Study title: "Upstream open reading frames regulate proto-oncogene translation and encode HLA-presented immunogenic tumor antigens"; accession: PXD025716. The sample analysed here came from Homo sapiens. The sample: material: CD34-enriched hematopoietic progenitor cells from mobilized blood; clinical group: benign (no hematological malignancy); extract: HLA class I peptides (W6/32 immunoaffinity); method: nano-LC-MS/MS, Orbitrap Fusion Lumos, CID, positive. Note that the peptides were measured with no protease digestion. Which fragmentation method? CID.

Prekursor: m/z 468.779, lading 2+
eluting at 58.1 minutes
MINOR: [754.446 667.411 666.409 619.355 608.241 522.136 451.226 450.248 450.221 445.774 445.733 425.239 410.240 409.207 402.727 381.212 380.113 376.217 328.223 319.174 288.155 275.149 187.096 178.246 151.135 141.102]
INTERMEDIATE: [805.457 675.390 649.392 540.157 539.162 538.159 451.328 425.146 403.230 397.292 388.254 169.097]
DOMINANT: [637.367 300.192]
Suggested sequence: SLSHLVPAL - 90%
Calculated mass: 935.5440 Da
Backbone bonds with an ion: 3 of 8
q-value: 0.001
From protein: Integrator complex subunit 4 (INTS4, Q96HW7)
Position in protein: 579-587
Observed mass: 935.543 Da
Annotated peaks: y3 300.192; b3 288.155; b6 637.367; b8 805.457; b8(2+) 403.230; b6-18 619.355; int PA-28 141.102; int PA 169.097